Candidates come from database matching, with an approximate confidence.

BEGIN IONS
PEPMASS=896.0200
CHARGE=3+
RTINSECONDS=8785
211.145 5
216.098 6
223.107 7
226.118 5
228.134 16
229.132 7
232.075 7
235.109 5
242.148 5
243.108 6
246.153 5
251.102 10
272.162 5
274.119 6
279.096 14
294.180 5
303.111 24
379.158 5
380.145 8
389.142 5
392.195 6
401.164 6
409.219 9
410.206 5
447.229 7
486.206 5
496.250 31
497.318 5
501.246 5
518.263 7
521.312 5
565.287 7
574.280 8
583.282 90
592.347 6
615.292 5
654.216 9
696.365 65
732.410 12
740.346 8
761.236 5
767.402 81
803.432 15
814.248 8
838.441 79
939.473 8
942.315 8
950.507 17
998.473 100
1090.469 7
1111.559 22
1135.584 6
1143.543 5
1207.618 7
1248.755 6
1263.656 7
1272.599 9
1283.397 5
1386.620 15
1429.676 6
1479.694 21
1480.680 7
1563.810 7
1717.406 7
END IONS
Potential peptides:
* YDTC(cam)NC(cam)QNNEDC(cam)LC(cam)AALSSYAR isolated at M+1 (confidence 0.85)
Modified residues: carbamidomethylation on C4, carbamidomethylation on C6, carbamidomethylation on C12 and carbamidomethylation on C14
Intensity explained: 68%
Bonds covered: 15 of 21
Precursor neutral mass: 2685.038 Da (M+1 peak)
Stretches of unproven order: Y1-D2, C4-N5, N8-E10, D11-C12, A21-R22
Peaks accounted for: 246.15 y2+ | 409.22 y3+ | 496.25 y4+ | 583.28 y5+ | 696.37 y6+ | 767.40 y7+ | 838.44 y8+ | 998.47 y9+ | 1111.56 y10+ | 1386.62 y12+ | 279.10 b2+ | 380.15 b3+ | 654.22 b5+ | 814.25 b6+ | 942.32 b7+ | 229.13 y2-NH3+ | 392.20 y3-NH3+ | 251.10 a2+ | 232.08 int(C(cam)A) | 235.11 int(YA) | 243.11 int(QN) | 272.16 int(ALS) | 274.12 int(C(cam)L) | 303.11 int(C(cam)AA)

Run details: The sample comes from Homo sapiens. Sample conditions: material: colon mucosa biopsy (sigmoid); clinical group: healthy control; method: nanoLC C18, Q Exactive Plus, positive DDA, label-free. Proteolysis was carried out with trypsin. Precursor fragmentation: HCD.